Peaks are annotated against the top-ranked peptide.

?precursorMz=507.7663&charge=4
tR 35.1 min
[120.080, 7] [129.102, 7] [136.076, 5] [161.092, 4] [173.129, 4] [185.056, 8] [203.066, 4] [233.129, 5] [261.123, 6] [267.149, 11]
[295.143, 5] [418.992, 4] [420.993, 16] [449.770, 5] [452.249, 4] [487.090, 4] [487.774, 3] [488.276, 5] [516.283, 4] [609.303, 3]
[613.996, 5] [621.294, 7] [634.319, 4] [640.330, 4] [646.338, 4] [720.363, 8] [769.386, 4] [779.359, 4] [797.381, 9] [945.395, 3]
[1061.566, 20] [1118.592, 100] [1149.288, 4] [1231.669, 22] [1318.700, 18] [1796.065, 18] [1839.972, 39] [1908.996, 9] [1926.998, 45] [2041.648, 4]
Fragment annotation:
* 634.319 = y6
* 452.249 = y8²⁺
* 487.774 = y9²⁺
* 1061.566 = y10
* 1118.592 = y11
* 1231.669 = y12
* 1318.700 = y13
* 1839.972 = y17
* 613.996 = y17³⁺
* 1926.998 = y18
* 797.381 = b7
* 1908.996 = y18-H2O
* 779.359 = b7-H2O
* 161.092 = a2
* 769.386 = a7
* 136.076 = Imm-Y
Peptide: TSTRTYSLGSALRPSTSRS
Assignment confidence: near certain, 99%
Modified residues: none
Formula: C83H142N28O31
Calculated mass: 2027.0396 Da
Precursor mass error: -1.7 ppm
Explained intensity: 67%
Backbone bonds with an ion: 9 of 18
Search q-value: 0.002
Protein: Vimentin (VIM, P08670)
Protein positions: 33-51
Taxon: Homo sapiens
Residues whose order the peaks leave open: T3-Y6, L12-R13, P14-S19

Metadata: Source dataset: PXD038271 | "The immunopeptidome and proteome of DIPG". Sample species: Homo sapiens. Conditions of this sample: strain: SU-DIPG38; material: cultured cells; health: diffuse intrinsic pontine glioma; medium: tumor stem medium; extract: HLA-A2 peptide pull-down (BB7.2); method: Q Exactive Plus, nanoLC-MS/MS DDA. The peptides were analyzed without enzymatic digestion.